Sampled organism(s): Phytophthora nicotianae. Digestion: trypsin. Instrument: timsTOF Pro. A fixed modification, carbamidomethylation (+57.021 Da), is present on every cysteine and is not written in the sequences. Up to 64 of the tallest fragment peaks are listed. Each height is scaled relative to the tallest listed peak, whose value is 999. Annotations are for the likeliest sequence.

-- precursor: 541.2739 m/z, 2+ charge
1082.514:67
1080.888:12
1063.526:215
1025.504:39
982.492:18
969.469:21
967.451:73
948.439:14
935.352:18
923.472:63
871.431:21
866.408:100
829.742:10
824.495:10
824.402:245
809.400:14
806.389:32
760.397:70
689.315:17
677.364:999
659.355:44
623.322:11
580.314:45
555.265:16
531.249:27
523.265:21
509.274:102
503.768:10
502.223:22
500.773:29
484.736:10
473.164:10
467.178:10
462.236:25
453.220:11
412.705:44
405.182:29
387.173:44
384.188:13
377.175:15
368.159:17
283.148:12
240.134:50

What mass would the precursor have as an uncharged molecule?
Result 1080.533 Da; calc: (m/z − 1.00728) × 2.

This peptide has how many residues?
Residues: 11.

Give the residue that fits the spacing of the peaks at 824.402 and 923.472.
Taking the difference yields 99.070, in agreement with valine (V), residue mass 99.068.

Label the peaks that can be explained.
509.274 y5, 580.314 y6 +A, 677.364 y7 +P, 824.402 y8 +M[Oxidation], 412.705 y8^2, 923.472 y9 +V, 462.236 y9^2, 405.182 b4, 659.355 y7-H2O, 760.397 y8-CH4SO, 806.389 y8-H2O, 240.134 b3-H2O, 387.173 b4-H2O, 555.265 b6-H2O, 623.322 b8-CH4SO, 871.431 b10-CH4SO, 384.188 int(PAGGT)

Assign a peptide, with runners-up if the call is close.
{"GTVM[Oxidation]PAGGTFK": "near certain, 99%"}